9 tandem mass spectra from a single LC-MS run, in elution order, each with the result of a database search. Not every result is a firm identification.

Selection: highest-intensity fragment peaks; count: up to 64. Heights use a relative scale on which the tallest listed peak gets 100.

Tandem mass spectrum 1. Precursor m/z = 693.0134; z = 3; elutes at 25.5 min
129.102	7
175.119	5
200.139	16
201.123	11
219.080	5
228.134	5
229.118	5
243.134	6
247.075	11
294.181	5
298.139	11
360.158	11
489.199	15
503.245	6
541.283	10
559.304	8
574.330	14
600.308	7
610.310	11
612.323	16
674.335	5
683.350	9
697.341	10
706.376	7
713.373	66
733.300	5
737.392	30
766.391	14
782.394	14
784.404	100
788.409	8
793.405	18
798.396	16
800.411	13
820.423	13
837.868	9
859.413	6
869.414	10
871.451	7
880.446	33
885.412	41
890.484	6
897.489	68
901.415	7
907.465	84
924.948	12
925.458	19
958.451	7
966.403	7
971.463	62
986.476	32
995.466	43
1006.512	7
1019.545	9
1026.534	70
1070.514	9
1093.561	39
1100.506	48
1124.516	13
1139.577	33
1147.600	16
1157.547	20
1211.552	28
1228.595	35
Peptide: NLGTDFSLKNTSTSGSATFK isolated at M+1
Match confidence: 90%
Elemental formula: C89H142N24O33; Calculated mass: 2075.0171 Da; Share of listed intensity explained: 16%; Residues the ladder does not order: N1-L2, G3-D5, F6-L8, T11-S12, G15-T18, F19-K20
Ions assigned: 294.181 is y2 | 610.310 is y6 | 697.341 is y7 | 798.396 is y8 | 986.476 is y10 | 1100.506 is y11 | 1228.595 is y12 | 788.409 is y15 2+ | 924.948 is y18 2+ | 228.134 is b2 | 129.102 is y1-H2O | 200.139 is a2

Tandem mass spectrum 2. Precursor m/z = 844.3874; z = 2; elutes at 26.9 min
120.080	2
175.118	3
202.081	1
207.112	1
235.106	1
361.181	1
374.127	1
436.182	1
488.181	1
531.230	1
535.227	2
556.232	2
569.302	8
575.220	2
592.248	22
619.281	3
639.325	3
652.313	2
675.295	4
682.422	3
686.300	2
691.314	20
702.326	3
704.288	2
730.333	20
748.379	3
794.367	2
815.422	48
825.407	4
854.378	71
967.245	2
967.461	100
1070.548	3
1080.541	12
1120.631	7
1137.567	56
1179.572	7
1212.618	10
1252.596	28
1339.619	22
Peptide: FSNSDGIIYVGC[Propionamide]GER
Match confidence: 90%
Elemental formula: C72H110N20O25S; Calculated mass: 1686.7672 Da; Share of listed intensity explained: 72%; Residues the ladder does not order: F1-S2, G13-E14
Ions assigned: 175.118 is y1 | 361.181 is y3 | 535.227 is y4 | 592.248 is y5 | 691.314 is y6 | 854.378 is y7 | 967.461 is y8 | 1080.541 is y9 | 1137.567 is y10 | 1252.596 is y11 | 1339.619 is y12 | 235.106 is b2 | 436.182 is b4 | 575.220 is y5-NH3 | 704.288 is b7-NH3 | 207.112 is a2 | 202.081 is internal SN | 374.127 is internal NSDG | 120.080 is Imm-F

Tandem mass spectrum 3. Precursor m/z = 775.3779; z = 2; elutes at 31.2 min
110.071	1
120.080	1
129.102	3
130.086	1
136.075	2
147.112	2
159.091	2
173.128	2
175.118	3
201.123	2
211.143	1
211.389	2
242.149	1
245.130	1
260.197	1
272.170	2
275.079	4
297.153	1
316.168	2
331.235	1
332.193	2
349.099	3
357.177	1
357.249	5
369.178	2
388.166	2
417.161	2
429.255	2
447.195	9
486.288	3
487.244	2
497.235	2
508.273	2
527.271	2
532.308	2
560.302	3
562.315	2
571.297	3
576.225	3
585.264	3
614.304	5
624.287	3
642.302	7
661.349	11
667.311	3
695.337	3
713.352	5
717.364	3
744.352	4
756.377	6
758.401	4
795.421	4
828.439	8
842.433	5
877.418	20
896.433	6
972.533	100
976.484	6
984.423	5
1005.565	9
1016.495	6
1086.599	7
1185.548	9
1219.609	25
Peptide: GMC[Carbamidomethyl]NIPTLSQDALK isolated at M+2
Match confidence: 60%
Competing matches: ALM[Oxidation]NQVWMIDGQK (10%); GMC[Carbamidomethyl]N[Deamidated]IPTLSQDALK isolated at M+1 (5%); other (25%)
Ions assigned (first sequence): 147.112 is y1 | 260.197 is y2 | 331.235 is y3 | 661.349 is y6 | 972.533 is y9 | 349.099 is b3 | 576.225 is b5 | 129.102 is y1-H2O | 130.086 is y1-NH3 | 388.166 is internal C[Carbamidomethyl]NI

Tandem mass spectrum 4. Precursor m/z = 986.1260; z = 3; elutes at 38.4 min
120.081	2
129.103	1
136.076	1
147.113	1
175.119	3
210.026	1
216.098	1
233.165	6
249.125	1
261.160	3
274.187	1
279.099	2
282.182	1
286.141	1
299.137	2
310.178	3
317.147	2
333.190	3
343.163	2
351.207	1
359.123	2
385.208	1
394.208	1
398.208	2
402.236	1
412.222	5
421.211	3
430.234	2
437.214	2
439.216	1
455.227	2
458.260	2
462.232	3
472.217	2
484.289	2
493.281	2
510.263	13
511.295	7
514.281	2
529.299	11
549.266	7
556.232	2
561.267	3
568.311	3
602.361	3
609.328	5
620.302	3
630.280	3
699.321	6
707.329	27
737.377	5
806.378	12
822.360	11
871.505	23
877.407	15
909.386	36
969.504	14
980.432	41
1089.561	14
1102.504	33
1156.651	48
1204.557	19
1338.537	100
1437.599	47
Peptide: IFTNEDYESHQFSAAIDSYQVAEYK isolated at M+1
Match confidence: 85%
Competing matches: other (15%)
Elemental formula: C133H187N31O46; Calculated mass: 2954.3246 Da; Share of listed intensity explained: 13%; Residues the ladder does not order: I1-F2, T3-I16, D17-Y19
Ions assigned: 147.113 is y1 | 310.178 is y2 | 439.216 is y3 | 510.263 is y4 | 609.328 is y5 | 737.377 is y6 | 1102.504 is y9 | 261.160 is b2 | 129.103 is y1-H2O | 421.211 is y3-H2O | 233.165 is a2 | 120.081 is Imm-F | 136.076 is Imm-Y

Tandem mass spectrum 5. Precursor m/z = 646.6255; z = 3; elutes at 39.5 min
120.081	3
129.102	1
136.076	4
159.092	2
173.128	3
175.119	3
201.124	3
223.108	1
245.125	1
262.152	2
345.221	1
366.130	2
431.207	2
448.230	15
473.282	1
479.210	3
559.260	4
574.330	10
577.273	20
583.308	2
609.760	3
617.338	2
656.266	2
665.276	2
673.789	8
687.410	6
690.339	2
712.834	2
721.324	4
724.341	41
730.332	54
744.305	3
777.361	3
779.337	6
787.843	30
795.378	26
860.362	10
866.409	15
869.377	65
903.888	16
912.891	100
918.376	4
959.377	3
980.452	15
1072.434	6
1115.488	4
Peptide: LSYDLQSENAAFEWSR + a sodium ion in place of a proton (+21.982 Da) (site open)
Match confidence: 90%
Ions assigned: 175.119 is y1 | 262.152 is y2 | 448.230 is y3 | 577.273 is y4 | 724.341 is y5 | 795.378 is y6 | 866.409 is y7 | 980.452 is y8 | 609.760 is y10 2+ | 673.789 is y11 2+ | 730.332 is y12 2+ | 787.843 is y13 2+ | 869.377 is y14 2+ | 912.891 is y15 2+ | 201.124 is b2 | 479.210 is b4 | 245.125 is y2-NH3 | 431.207 is y3-NH3 | 559.260 is y4-H2O | 777.361 is y6-H2O | 665.276 is y11-NH3 2+ | 721.324 is y12-H2O 2+ | 779.337 is y13-NH3 2+ | 860.362 is y14-H2O 2+ | 903.888 is y15-H2O 2+ | 173.128 is a2 | 366.130 is internal SYD | 120.081 is Imm-F | 136.076 is Imm-Y | 159.092 is Imm-W

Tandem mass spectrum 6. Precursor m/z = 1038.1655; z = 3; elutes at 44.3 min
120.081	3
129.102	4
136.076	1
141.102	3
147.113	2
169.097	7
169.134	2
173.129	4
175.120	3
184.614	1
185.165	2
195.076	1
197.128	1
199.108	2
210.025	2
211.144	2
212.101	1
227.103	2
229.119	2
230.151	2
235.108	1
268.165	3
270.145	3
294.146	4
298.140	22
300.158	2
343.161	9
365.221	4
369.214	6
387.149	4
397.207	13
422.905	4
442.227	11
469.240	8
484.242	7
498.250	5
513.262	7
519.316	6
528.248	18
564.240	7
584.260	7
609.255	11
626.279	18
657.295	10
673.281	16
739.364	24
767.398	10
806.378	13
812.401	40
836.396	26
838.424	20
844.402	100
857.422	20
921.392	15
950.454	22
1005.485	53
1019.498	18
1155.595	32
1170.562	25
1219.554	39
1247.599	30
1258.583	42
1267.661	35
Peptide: LSPAEVN[Deamidated]DLVAEADPENKGQITYESFM[Oxidation]K
Match confidence: 55%
Competing matches: LSPAEVNDLVAEADPENKGQITYESFM[Oxidation]K isolated at M+1 (35%)
Either deamidation, or the instrument picked a heavier isotope.
Ions assigned (first sequence): 147.113 is y1 | 294.146 is y2 | 528.248 is y4 | 657.295 is y5 | 921.392 is y7 | 1219.554 is y10 | 844.402 is y14 2+ | 1258.583 is y22 2+ | 369.214 is b4 | 498.250 is b5 | 129.102 is y1-H2O | 230.151 is y2-CH4SO | 812.401 is y14-CH4SO 2+ | 173.129 is a2 | 298.140 is internal PAE | 387.149 is internal AEAD | 397.207 is internal PAEV | 469.240 is internal PENK | 120.081 is Imm-F | 136.076 is Imm-Y

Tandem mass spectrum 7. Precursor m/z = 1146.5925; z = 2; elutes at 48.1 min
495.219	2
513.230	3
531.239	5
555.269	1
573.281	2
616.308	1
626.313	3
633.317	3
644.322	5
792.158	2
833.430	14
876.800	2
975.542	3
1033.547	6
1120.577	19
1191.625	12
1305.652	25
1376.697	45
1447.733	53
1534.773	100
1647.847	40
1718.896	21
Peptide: ISAAETALSAANASTVSLSEELR isolated at M+1
Match confidence: 99%
Elemental formula: C95H163N27O38; Calculated mass: 2290.1652 Da; Share of listed intensity explained: 95%; Residues the ladder does not order: I1-T6, T15-V16, S17-L18, S19-R23
Ions assigned: 633.317 is y5 | 833.430 is y7 | 1033.547 is y9 | 1120.577 is y10 | 1191.625 is y11 | 1305.652 is y12 | 1376.697 is y13 | 1447.733 is y14 | 1534.773 is y15 | 1647.847 is y16 | 1718.896 is y17 | 573.281 is b6 | 644.322 is b7 | 555.269 is b6-H2O | 626.313 is b7-H2O

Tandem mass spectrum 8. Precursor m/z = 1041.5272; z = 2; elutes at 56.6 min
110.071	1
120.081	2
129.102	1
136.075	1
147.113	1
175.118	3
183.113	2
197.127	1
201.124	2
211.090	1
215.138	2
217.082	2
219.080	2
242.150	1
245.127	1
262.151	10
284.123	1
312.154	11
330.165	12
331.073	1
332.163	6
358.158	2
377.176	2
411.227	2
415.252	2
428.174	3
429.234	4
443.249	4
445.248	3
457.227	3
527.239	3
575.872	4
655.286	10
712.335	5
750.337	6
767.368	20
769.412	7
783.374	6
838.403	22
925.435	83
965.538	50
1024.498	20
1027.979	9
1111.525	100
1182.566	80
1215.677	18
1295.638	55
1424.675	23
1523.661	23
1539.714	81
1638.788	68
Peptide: ISEIVDELASVSALYNDSR isolated at M+1
Match confidence: 99%
Elemental formula: C89H145N23O34; Calculated mass: 2080.0324 Da; Share of listed intensity explained: 79%; Residues the ladder does not order: I1-S2, L14-N16
Ions assigned: 175.118 is y1 | 262.151 is y2 | 377.176 is y3 | 767.368 is y6 | 838.403 is y7 | 925.435 is y8 | 1024.498 is y9 | 1111.525 is y10 | 1182.566 is y11 | 1295.638 is y12 | 1424.675 is y13 | 1539.714 is y14 | 1638.788 is y15 | 201.124 is b2 | 330.165 is b3 | 443.249 is b4 | 245.127 is y2-NH3 | 750.337 is y6-NH3 | 183.113 is b2-H2O | 312.154 is b3-H2O | 415.252 is a4 | 217.082 is internal SE | 358.158 is internal DEL | 429.234 is internal SEIV | 457.227 is internal EIVD | 136.075 is Imm-Y

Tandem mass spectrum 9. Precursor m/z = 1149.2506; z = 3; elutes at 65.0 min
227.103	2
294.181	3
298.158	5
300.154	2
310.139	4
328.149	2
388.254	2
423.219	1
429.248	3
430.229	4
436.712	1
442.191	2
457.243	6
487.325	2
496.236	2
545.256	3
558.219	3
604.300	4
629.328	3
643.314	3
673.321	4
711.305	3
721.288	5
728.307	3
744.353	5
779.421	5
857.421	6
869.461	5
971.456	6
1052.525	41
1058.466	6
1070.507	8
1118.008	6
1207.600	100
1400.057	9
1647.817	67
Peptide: ISPQESGPDFIVAPPVYPETLPEAMEYVAGLK isolated at M+1
Match confidence: 60%
Competing matches: other (40%)
Ions assigned: 388.254 is y4 | 487.325 is y5 | 779.421 is y7 | 1207.600 is y11 | 604.300 is y11 2+ | 1647.817 is y15 | 1052.525 is y19 2+ | 1058.466 is b10 | 294.181 is internal PPV | 310.139 is internal PET-H2O | 328.149 is internal PET | 442.191 is internal SPQE | 457.243 is internal PPVY | 558.219 is internal PEAME

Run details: Taxon: Polytomella sp. SAG 198.80. Conditions of this sample: strain: SAG 198.80; material: cells; medium: HBP medium with butyrate (1 gC/L); time: exponential growth phase. The proteins were cleaved with trypsin. Instrument = Q Exactive HF.